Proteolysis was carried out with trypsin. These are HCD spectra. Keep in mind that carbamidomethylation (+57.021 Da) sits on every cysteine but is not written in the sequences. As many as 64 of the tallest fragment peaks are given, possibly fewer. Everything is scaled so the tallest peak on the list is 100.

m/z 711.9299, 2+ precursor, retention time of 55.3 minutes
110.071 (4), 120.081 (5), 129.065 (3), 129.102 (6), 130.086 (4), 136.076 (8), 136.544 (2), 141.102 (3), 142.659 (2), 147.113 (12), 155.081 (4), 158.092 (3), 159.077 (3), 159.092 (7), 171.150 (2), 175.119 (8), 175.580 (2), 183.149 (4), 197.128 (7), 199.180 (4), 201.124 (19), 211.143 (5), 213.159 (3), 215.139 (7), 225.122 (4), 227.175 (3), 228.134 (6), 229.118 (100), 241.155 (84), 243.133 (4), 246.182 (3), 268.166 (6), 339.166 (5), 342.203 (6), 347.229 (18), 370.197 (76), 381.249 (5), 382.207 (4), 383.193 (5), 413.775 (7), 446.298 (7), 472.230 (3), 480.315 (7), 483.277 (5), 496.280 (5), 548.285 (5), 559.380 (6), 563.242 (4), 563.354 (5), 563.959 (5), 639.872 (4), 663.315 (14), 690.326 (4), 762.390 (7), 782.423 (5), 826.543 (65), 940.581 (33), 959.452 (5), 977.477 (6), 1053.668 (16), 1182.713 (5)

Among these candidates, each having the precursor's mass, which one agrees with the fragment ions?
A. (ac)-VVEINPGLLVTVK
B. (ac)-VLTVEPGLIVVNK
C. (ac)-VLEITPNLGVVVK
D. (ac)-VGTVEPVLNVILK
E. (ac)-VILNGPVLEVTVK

The answer is (ac)-VVEINPGLLVTVK, option A. Totals of matched b and y ions: 13 for A, 1 for B, 2 for C, 1 for D and 4 for E.

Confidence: confident
Interpreted peaks:
229.118 VE internal
241.155 b2
370.197 b3
826.543 y8
940.581 y9
201.124 VT internal
347.229 y3
1053.668 y10
147.113 y1
446.298 y4
215.139 EI-28 internal
413.775 y8^2
480.315 PGLLV internal
228.134 IN internal
129.102 y1-18
268.166 PGL internal
559.380 y5
342.203 a3
483.277 b4
1182.713 y11
381.249 PGLL internal
155.081 PG internal
382.207 INPG internal
225.122 EI-18 internal
199.180 LL-28 internal
243.133 EI internal
130.086 y1-17
246.182 y2
213.159 a2
227.175 LL internal